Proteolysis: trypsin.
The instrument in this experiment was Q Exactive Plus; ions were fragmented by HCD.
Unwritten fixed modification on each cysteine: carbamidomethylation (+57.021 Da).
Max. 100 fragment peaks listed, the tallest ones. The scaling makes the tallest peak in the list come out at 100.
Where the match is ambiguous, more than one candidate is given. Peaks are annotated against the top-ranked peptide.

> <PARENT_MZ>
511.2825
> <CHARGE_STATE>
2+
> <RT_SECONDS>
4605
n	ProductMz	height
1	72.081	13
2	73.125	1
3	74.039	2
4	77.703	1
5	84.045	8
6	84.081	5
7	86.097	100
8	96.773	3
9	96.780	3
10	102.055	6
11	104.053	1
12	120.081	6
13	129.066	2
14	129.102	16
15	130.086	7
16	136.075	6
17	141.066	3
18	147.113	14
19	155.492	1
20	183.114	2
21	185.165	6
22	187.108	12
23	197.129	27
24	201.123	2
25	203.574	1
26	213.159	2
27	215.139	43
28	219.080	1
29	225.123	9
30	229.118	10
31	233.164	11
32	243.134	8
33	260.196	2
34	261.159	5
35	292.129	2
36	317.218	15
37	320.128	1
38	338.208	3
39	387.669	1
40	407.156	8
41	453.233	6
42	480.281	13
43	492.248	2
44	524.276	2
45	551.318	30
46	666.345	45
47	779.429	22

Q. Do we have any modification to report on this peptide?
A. None to report.

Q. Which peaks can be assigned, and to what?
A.
mz,ion
84.045,Imm-E-H2O
84.081,Imm-K-NH3
86.097,Imm-L/I
102.055,a1+
129.102,y1-H2O+
130.086,y1-NH3+
136.075,Imm-Y
147.113,y1+
201.123,int(LD-CO)
215.139,a2+
225.123,b2-H2O+
229.118,int(LD)
243.134,b2+
260.196,y2+
292.129,int(AYG)
317.218,y3+
338.208,b3-H2O+
407.156,int(DAYG)
453.233,b4-H2O+
480.281,y4+
524.276,b5-H2O+
551.318,y5+
666.345,y6+
779.429,y7+

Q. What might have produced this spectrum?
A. ELLDAYGLK 99%